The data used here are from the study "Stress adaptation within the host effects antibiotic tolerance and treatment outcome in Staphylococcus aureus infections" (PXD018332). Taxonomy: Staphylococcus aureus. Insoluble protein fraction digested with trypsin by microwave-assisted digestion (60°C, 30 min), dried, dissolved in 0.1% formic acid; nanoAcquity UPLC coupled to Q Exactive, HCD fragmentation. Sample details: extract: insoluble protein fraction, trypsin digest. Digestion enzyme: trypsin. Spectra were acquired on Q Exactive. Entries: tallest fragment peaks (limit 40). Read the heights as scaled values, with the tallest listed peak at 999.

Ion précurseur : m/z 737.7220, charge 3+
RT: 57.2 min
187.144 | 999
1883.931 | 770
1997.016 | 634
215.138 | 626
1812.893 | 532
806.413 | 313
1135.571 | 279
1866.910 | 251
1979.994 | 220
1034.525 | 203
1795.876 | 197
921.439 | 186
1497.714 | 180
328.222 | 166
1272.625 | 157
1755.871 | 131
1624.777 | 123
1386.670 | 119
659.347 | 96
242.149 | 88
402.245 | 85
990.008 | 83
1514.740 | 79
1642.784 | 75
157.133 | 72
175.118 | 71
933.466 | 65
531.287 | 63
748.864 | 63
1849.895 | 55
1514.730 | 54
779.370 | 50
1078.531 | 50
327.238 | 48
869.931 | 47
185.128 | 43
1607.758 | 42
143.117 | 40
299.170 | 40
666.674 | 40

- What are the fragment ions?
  [(175.118, "y1"), (402.245, "y3"), (531.287, "y4"), (659.347, "y5"), (806.413, "y6"), (921.439, "y7"), (1034.525, "y8"), (1135.571, "y9"), (1272.625, "y10"), (1386.670, "y11"), (1514.730, "y12"), (1642.784, "y13"), (1755.871, "y14"), (1812.893, "y15"), (1883.931, "y16"), (1997.016, "y17"), (215.138, "b2"), (328.222, "b3"), (1497.714, "y12-NH3"), (748.864, "y12-H2O(2+)"), (1624.777, "y13-H2O"), (869.931, "y14-NH3(2+)"), (1795.876, "y15-NH3"), (1866.910, "y16-NH3"), (933.466, "y16-H2O(2+)"), (1979.994, "y17-NH3"), (990.008, "y17-H2O(2+)"), (187.144, "a2"), (157.133, "int. LA-CO"), (185.128, "int. LA"), (242.149, "int. LQ"), (299.170, "int. GLQ")]

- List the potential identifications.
  TLLAGLQQNHTLDFQEQVR (near certain)

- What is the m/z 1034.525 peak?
  The ion y8 gives the peak at m/z 1034.525; it corresponds to the last 8 residues (LDFQEQVR), charge 1+.

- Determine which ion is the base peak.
  The peak at m/z 187.144 is a2: the first 2 residues (TL), charge 1+, minus CO.